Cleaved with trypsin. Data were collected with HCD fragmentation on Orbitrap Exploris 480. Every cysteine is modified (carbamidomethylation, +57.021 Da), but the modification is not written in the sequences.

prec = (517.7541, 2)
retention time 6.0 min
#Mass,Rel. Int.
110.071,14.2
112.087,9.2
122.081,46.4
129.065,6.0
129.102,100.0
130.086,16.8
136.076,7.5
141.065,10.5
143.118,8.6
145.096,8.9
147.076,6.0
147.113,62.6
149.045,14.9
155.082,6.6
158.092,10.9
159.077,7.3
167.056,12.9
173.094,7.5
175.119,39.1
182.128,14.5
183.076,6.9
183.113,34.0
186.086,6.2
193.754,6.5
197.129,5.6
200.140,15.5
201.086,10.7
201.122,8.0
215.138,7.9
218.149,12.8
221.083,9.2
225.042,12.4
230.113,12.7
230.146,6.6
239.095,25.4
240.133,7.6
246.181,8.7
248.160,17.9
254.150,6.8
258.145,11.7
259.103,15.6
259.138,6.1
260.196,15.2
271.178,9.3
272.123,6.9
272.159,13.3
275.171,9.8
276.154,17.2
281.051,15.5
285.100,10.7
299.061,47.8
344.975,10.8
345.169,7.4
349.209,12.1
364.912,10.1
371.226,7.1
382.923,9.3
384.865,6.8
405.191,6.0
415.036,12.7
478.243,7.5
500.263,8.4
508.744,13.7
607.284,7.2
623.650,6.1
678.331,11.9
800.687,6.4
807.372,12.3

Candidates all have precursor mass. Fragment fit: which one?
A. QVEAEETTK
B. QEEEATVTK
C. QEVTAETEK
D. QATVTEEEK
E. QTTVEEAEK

Candidate A. Matched b and y ions per candidate: 7 for A, 2 for B, 3 for C, 3 for D and 3 for E.

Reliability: 99%
Interpreted peaks: 129.102 = y1-H2O, 147.113 = y1, 248.160 = y2, 130.086 = y1-NH3, 200.140 = a2, 508.744 = precursor-H2O++, 807.372 = y7, 349.209 = y3, 678.331 = y6, 478.243 = y4, 607.284 = y5, 230.146 = y2-H2O